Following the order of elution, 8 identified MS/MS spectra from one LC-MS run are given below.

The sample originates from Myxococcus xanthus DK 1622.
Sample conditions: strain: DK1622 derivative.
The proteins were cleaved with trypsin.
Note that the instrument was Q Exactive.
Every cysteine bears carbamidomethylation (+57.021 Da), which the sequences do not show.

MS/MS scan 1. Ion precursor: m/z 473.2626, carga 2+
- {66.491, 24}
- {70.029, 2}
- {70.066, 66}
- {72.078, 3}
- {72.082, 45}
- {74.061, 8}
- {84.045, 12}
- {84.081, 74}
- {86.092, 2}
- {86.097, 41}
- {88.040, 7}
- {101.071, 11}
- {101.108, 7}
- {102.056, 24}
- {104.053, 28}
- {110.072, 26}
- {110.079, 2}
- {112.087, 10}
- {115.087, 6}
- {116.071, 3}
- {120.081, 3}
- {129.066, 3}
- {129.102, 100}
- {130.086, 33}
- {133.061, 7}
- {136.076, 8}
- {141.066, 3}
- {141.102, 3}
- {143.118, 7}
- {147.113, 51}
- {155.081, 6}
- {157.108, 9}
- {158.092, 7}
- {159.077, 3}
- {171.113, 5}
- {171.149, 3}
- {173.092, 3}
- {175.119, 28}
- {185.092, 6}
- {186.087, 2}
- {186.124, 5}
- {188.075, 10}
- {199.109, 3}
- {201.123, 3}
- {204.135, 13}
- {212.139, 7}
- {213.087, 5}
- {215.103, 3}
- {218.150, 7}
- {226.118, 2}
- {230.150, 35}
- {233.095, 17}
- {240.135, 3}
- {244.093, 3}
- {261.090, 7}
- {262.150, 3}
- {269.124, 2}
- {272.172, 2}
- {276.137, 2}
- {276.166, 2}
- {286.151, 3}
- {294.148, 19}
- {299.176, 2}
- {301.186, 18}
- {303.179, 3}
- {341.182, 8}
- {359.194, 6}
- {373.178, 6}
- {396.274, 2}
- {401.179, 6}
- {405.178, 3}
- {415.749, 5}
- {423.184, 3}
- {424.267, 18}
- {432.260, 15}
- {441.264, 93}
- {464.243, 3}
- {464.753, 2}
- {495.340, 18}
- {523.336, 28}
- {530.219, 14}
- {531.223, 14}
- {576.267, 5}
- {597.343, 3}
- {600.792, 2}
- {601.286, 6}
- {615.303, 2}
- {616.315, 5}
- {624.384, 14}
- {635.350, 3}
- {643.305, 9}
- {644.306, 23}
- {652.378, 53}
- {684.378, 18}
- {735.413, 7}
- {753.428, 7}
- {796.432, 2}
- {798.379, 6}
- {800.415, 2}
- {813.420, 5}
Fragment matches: [(70.066, "imm P"), (72.082, "imm V"), (84.045, "imm E-H2O"), (84.081, "imm K-NH3"), (86.097, "imm L/I"), (101.108, "imm K"), (102.056, "imm E"), (104.053, "imm M"), (112.087, "imm R-NH3"), (129.102, "y1-H2O"), (130.086, "y1-NH3"), (147.113, "y1"), (230.150, "y2-CH4SO"), (276.137, "y2-H2O"), (294.148, "y2"), (359.194, "y3-CH4SO"), (396.274, "a4"), (405.178, "y3-H2O"), (424.267, "b4"), (441.264, "prec-CH4SO^2"), (464.753, "prec-NH3^2"), (495.340, "a5"), (523.336, "b5"), (624.384, "a6"), (635.350, "y5"), (652.378, "b6"), (735.413, "b7-CH4SO")]
Peptide: RGPLVEM(ox)K (prob. 0.99)
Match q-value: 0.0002
Measured neutral mass: 944.511 Da

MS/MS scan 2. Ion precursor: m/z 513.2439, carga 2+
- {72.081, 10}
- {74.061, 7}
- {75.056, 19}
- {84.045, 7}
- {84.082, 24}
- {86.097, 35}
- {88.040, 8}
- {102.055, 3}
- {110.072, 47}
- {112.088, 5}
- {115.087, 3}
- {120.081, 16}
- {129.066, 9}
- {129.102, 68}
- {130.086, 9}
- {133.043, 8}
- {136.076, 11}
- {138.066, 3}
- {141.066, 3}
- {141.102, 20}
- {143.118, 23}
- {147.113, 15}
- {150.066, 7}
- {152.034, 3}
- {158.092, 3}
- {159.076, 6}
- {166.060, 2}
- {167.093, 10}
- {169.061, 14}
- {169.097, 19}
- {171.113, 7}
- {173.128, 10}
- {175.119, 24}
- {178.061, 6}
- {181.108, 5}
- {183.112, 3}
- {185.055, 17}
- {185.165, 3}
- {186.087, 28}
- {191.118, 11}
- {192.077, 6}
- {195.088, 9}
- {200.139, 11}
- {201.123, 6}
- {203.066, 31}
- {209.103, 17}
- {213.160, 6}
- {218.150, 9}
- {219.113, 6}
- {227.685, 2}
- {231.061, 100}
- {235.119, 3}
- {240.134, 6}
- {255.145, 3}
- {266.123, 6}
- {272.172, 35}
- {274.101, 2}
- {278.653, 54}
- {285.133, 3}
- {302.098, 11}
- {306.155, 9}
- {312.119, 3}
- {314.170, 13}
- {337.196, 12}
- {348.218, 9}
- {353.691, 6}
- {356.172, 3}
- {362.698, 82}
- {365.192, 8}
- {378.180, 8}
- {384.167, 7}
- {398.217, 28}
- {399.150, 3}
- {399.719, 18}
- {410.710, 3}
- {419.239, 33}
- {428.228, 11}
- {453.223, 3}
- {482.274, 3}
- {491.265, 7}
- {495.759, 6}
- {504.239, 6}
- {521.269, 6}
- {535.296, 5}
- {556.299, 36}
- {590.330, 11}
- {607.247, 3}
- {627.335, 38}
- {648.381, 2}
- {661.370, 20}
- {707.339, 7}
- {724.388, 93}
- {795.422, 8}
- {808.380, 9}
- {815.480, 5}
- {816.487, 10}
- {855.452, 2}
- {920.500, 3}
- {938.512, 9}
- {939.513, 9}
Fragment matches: [(88.040, "a1"), (110.072, "imm H"), (112.088, "imm R-NH3"), (120.081, "imm F"), (141.102, "internal AP-CO"), (158.092, "y1-NH3"), (169.097, "internal AP"), (175.119, "y1"), (181.108, "internal AH-CO"), (203.066, "a2"), (209.103, "internal AH"), (231.061, "b2"), (240.134, "internal APA"), (255.145, "y2-NH3"), (272.172, "y2"), (274.101, "a3"), (278.653, "y4^2"), (285.133, "internal HF"), (302.098, "b3"), (306.155, "internal PAH"), (314.170, "y5^2"), (356.172, "internal AHF"), (362.698, "y6^2"), (398.217, "y7^2"), (399.150, "b4"), (419.239, "y3"), (453.223, "internal PAHF"), (504.239, "prec-H2O^2"), (556.299, "y4"), (607.247, "b6"), (627.335, "y5"), (724.388, "y6"), (795.422, "y7")]
Peptide: DDAPAHFPR (prob. 0.99)
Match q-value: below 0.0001
Measured neutral mass: 1024.473 Da

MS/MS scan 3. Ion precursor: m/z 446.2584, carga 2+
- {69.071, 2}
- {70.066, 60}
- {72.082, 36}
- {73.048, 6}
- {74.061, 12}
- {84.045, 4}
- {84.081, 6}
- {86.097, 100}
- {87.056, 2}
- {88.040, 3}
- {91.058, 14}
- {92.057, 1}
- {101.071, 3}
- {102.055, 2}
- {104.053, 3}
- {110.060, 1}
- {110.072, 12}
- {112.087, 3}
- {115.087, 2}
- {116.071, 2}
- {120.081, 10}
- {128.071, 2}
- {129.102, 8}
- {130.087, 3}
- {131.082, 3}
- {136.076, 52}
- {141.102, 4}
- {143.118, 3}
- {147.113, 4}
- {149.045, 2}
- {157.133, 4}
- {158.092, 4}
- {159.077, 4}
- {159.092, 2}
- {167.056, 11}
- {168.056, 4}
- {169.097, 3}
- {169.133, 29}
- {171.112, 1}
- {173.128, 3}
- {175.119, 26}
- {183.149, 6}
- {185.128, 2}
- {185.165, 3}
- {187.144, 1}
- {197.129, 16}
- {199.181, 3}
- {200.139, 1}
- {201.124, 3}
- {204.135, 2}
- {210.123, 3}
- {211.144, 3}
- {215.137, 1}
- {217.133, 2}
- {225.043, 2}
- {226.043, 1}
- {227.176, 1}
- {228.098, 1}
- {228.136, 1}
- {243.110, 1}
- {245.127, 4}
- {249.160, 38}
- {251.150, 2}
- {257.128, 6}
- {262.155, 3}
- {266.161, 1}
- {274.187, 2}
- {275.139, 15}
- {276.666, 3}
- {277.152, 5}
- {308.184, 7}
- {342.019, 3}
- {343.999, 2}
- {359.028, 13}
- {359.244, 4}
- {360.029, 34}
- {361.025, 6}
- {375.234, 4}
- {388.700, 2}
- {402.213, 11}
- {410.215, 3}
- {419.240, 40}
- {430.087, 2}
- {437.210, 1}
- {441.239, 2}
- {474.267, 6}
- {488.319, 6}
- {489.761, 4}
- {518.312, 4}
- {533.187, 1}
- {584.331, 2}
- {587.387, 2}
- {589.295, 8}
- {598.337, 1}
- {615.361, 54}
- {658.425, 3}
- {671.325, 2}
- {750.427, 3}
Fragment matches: [(70.066, "imm P"), (72.082, "imm V"), (86.097, "imm L/I"), (112.087, "imm R-NH3"), (120.081, "imm F"), (136.076, "imm Y"), (158.092, "y1-NH3"), (169.133, "internal PV-CO"), (175.119, "y1"), (197.129, "internal PV"), (217.133, "internal PF-CO"), (245.127, "internal PF"), (249.160, "a2"), (277.152, "b2"), (308.184, "y5^2"), (402.213, "y3-NH3"), (419.240, "y3"), (518.312, "y4"), (598.337, "y5-NH3"), (615.361, "y5")]
Peptide: IYPVPFR (prob. 0.95)
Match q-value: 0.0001
Measured neutral mass: 890.502 Da

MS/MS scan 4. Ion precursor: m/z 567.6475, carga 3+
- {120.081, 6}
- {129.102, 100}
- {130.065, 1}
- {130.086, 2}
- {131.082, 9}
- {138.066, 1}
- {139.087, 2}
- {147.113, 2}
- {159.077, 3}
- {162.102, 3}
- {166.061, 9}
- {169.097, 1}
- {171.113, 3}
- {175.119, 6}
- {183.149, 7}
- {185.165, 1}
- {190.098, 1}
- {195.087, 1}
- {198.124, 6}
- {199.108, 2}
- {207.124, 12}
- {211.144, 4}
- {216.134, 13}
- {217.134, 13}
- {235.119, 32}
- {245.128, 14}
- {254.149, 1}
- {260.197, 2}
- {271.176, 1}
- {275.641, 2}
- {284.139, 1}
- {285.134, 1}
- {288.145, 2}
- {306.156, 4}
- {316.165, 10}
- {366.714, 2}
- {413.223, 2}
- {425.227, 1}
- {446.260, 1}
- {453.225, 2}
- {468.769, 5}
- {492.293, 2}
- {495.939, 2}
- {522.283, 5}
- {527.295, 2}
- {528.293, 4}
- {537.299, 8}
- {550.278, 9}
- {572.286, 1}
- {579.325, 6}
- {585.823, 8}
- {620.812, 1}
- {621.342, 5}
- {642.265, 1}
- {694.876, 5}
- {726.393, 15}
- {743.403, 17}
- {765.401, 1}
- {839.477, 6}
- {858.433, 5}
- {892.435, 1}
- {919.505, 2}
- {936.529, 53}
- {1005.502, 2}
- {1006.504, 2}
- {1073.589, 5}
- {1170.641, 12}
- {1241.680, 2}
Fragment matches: [(120.081, "imm F"), (175.119, "y1"), (198.124, "b2-H2O"), (199.108, "b2-NH3"), (216.134, "b2"), (271.176, "y2-NH3"), (306.156, "internal APH"), (316.165, "internal PFA"), (453.225, "internal FAPH"), (468.769, "y8^2"), (492.293, "y4"), (495.939, "y13^3"), (528.293, "y9-H2O^2"), (537.299, "y9^2"), (550.278, "internal PFAPH"), (579.325, "y5"), (585.823, "y10^2"), (621.342, "y11^2"), (694.876, "y12^2"), (726.393, "y6"), (743.403, "y13^2"), (765.401, "b7"), (839.477, "y7"), (919.505, "y8-NH3"), (936.529, "y8"), (1073.589, "y9"), (1170.641, "y10"), (1241.680, "y11")]
Peptide: SKPFAPHPLFSGFIR (prob. 0.98)
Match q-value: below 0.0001
Measured neutral mass: 1699.921 Da
Likely co-fragmented peptide: SATGHGMVVANPHFPWEGELK, charge 4, m/z 566.78; its peaks: y1 147.113, b2 159.077, y2 260.197, y4 446.260, b7 642.265, y7 858.433, y8 1005.502

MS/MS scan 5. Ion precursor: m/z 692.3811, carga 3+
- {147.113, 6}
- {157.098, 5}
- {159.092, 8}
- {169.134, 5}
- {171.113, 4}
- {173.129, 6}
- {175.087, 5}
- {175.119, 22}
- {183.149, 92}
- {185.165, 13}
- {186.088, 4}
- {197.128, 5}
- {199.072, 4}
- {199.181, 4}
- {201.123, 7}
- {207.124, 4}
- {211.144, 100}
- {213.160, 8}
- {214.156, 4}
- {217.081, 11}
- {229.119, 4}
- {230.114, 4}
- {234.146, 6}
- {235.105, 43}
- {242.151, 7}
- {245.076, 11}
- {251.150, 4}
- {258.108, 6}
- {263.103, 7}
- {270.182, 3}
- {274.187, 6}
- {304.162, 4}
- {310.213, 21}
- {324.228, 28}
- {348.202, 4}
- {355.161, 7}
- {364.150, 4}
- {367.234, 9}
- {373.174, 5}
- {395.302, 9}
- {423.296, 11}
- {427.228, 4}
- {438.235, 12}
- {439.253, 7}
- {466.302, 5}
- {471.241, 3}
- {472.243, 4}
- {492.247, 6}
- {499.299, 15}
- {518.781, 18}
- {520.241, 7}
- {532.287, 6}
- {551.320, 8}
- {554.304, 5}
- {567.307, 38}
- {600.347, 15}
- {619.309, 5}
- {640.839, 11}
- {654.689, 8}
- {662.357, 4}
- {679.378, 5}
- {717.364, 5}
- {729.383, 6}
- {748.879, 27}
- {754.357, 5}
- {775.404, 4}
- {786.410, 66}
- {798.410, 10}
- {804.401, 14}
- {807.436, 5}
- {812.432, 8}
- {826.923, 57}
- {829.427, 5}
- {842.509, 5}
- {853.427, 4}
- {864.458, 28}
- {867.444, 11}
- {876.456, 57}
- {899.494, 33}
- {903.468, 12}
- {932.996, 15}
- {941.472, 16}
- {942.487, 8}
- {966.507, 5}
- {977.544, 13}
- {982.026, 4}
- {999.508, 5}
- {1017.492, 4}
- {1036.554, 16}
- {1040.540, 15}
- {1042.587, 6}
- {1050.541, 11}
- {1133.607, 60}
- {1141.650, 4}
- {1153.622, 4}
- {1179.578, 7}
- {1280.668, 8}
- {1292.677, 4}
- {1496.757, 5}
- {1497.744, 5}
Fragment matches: [(157.098, "internal VG"), (169.134, "internal PV-CO"), (171.113, "internal LG"), (175.119, "y1"), (183.149, "a2"), (185.165, "internal IV-CO"), (197.128, "internal PV"), (199.072, "internal SE-H2O"), (211.144, "b2"), (213.160, "internal IV"), (217.081, "internal SE"), (251.150, "internal HL"), (270.182, "internal IVG"), (310.213, "internal PIV"), (324.228, "b3"), (348.202, "internal PHL"), (364.150, "internal SEF"), (367.234, "internal PIVG"), (373.174, "internal GVSE"), (395.302, "a4"), (423.296, "b4"), (466.302, "internal PIVGV"), (499.299, "y4"), (518.781, "y9^2"), (567.307, "y10^2"), (600.347, "y5"), (640.839, "y11^2"), (654.689, "y18^3"), (729.383, "y6"), (748.879, "y13^2"), (786.410, "y7"), (798.410, "y14^2"), (826.923, "y15^2"), (867.444, "y16-H2O^2"), (876.456, "y16^2"), (899.494, "y8"), (932.996, "y17^2"), (1036.554, "y9"), (1133.607, "y10"), (1280.668, "y11"), (1496.757, "y13")]
Peptide: LPIVGVSEFPHLGETPVQR (prob. 0.99)
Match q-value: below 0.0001
Measured neutral mass: 2074.121 Da

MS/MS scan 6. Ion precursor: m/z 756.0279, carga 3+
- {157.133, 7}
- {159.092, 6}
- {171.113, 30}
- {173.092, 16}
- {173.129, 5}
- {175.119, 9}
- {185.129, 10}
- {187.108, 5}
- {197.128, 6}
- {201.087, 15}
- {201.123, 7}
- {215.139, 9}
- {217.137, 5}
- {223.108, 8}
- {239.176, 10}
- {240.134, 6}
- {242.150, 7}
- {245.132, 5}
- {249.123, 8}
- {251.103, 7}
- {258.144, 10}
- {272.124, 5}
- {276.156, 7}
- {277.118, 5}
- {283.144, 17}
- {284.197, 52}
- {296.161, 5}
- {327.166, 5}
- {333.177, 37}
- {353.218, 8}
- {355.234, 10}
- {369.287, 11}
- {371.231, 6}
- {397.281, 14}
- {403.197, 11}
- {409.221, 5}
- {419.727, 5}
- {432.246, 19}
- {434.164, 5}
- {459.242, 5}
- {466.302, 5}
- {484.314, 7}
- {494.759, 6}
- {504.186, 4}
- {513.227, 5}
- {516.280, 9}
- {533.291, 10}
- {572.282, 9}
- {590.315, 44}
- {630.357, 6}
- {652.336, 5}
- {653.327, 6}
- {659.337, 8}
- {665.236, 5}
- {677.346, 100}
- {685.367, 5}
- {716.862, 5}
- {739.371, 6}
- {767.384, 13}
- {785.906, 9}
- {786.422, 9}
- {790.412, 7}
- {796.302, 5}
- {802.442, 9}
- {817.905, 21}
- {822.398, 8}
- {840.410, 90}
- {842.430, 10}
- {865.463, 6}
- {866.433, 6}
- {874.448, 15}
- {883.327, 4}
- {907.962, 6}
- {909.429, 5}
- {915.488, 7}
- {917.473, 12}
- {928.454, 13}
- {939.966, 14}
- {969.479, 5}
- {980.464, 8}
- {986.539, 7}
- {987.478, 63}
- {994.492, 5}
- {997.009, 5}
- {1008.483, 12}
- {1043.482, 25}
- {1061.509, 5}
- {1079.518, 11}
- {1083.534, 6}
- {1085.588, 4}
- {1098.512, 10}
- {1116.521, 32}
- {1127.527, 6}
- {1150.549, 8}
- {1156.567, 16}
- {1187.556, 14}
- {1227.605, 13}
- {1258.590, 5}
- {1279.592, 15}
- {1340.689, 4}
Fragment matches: [(171.113, "b2"), (173.092, "internal AE-CO"), (173.129, "internal LS-CO"), (201.087, "internal AE"), (201.123, "internal LS"), (223.108, "internal SY-CO"), (249.123, "internal EF-CO"), (251.103, "internal SY"), (258.144, "y2-H2O"), (272.124, "internal AAE"), (276.156, "y2"), (277.118, "internal EF"), (284.197, "b3"), (333.177, "y3"), (369.287, "a4"), (371.231, "internal GLLS"), (397.281, "b4"), (432.246, "y4"), (466.302, "b5-H2O"), (484.314, "b5"), (533.291, "y5"), (590.315, "y6"), (659.337, "y7-H2O"), (677.346, "y7"), (822.398, "y8-H2O"), (840.410, "y8"), (987.478, "y9"), (1008.483, "b10"), (1061.509, "b11-H2O"), (1079.518, "b11"), (1098.512, "y10-H2O"), (1116.521, "y10"), (1150.549, "b12"), (1187.556, "y11"), (1258.590, "y12"), (1279.592, "b13")]
Peptide: IGLLSYGSGCAAEFYSGTVGEK (prob. 0.99)
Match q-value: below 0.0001
Measured neutral mass: 2265.062 Da

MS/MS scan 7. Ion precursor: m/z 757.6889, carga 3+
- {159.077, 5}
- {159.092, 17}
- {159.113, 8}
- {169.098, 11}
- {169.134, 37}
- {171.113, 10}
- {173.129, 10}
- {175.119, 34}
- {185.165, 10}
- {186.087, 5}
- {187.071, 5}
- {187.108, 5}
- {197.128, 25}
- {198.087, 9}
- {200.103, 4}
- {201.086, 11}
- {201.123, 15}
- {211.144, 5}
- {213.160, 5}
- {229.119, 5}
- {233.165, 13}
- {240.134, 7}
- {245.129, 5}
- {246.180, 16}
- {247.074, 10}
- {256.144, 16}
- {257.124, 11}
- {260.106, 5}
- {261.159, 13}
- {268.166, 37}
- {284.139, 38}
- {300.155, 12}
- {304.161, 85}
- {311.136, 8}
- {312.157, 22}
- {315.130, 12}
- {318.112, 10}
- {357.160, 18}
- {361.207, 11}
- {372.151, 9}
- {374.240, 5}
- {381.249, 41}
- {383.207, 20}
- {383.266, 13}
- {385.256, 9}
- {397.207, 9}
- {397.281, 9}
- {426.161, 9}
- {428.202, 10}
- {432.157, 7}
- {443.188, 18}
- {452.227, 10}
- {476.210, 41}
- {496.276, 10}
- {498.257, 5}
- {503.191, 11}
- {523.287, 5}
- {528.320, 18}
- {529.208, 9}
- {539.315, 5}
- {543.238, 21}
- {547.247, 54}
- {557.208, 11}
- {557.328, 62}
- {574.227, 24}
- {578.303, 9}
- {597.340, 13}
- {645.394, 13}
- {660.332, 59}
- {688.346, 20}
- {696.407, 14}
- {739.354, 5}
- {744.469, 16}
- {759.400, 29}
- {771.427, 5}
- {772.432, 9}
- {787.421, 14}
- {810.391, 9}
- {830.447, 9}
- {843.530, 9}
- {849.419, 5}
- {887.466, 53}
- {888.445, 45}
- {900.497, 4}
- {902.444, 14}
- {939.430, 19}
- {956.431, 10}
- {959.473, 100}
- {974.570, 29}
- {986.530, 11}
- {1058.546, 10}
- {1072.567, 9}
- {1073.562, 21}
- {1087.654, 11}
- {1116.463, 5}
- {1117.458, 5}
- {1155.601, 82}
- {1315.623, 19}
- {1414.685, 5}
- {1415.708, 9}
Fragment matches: [(159.092, "imm W"), (175.119, "y1"), (240.134, "internal AAP"), (247.074, "b2"), (257.124, "internal ANA"), (268.166, "internal PVA"), (300.155, "internal VAE"), (304.161, "y2"), (318.112, "b3"), (357.160, "internal VCP"), (372.151, "internal DANA"), (383.207, "internal PWV"), (397.207, "internal PVAE"), (432.157, "b4"), (476.210, "y4"), (496.276, "internal PVAEV"), (503.191, "b5"), (543.238, "internal PWVC"), (547.247, "y5"), (557.208, "b6-NH3"), (574.227, "b6"), (578.303, "y11^2"), (660.332, "y6"), (759.400, "y7"), (849.419, "y15^2"), (888.445, "y8"), (956.431, "b9"), (959.473, "y9"), (1058.546, "y10"), (1116.463, "b10"), (1117.458, "b10 isotope"), (1155.601, "y11"), (1315.623, "y12"), (1414.685, "y13")]
Peptide: MDANAAPWVCPVAEVLAGDER (prob. 0.99)
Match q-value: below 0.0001
Measured neutral mass: 2270.045 Da

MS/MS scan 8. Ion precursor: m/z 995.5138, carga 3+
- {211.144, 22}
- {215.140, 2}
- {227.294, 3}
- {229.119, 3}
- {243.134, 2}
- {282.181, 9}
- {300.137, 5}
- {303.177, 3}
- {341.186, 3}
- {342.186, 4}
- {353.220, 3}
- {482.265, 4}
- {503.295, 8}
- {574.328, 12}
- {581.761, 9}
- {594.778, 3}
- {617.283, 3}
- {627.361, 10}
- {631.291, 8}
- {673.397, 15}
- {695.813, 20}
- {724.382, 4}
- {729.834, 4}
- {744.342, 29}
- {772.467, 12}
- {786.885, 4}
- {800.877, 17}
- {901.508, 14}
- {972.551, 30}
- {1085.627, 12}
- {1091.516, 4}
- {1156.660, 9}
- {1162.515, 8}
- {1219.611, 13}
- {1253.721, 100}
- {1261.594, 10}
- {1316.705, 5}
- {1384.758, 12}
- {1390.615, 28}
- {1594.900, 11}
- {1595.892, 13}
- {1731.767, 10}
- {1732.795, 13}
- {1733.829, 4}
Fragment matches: [(211.144, "internal PL"), (229.119, "internal VE"), (282.181, "internal PAL"), (300.137, "b3"), (303.177, "y2"), (342.186, "internal PLM"), (353.220, "internal PALA"), (503.295, "y4"), (574.328, "y5"), (581.761, "b11^2"), (627.361, "y12^2"), (631.291, "b12^2"), (673.397, "y6"), (695.813, "b13^2"), (744.342, "b14^2"), (772.467, "y7"), (800.877, "b15^2"), (901.508, "y8"), (972.551, "y9"), (1085.627, "y10"), (1156.660, "y11"), (1162.515, "b11"), (1253.721, "y12"), (1384.758, "y13"), (1390.615, "b13"), (1594.900, "y15"), (1595.892, "y15 isotope")]
Peptide: MPAPHAFHSADVEPLMPALAEVVASLQR (prob. 0.99)
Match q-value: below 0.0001
Measured neutral mass: 2983.520 Da